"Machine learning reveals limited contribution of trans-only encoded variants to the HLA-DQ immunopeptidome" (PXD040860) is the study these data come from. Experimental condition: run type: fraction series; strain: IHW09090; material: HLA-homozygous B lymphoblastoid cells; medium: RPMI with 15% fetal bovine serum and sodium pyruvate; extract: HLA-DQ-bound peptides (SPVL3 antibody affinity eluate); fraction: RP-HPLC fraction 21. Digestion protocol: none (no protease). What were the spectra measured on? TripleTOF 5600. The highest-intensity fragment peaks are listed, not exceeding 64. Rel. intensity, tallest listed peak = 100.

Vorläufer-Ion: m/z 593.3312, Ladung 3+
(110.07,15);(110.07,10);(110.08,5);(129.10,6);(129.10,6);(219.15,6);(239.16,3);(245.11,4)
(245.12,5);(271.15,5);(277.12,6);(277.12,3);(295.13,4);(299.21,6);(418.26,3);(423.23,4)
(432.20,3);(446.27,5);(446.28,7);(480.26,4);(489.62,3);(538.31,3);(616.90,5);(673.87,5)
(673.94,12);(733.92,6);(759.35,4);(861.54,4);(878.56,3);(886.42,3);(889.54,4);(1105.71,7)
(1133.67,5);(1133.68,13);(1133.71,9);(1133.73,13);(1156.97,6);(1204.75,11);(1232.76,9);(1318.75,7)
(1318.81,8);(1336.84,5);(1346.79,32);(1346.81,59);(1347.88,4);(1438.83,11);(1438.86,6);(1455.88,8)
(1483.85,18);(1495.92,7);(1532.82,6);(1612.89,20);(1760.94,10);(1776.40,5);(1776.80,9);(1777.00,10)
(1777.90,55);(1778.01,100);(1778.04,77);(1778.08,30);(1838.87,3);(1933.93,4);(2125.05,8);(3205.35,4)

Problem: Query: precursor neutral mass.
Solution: Taking the proton mass 1.00728 off the m/z and then multiplying by 3 gives 1776.972 Da.

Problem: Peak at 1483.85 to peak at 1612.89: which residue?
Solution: The spacing of 129.04 matches glutamate (E), whose residue mass is 129.04.

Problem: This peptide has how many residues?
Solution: Peptide length = 15 residues.

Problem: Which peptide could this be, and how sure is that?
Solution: VPRRVINAINVNHEF (confidence 95%)

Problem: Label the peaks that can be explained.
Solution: {"y2": 295.13, "y6": 759.35, "b7++": 418.26, "b10": 1133.68, "b11": 1232.76, "b12": 1346.81, "b13": 1483.85, "b14": 1612.89, "y2-H2O": 277.12, "b8-NH3": 889.54, "b13-NH3++": 733.92, "a12": 1318.81, "imm. H": 110.07}

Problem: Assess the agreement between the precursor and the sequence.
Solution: The mass error is -1.7 ppm, as the calculated m/z is 593.3322.

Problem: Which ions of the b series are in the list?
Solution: b7, b10, b11, b12, b13 and b14.

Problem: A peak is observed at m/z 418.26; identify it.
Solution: At m/z 418.26: b7++, corresponding to the first 7 residues (VPRRVIN), charge 2+.

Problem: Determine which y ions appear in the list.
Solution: y2 and y6.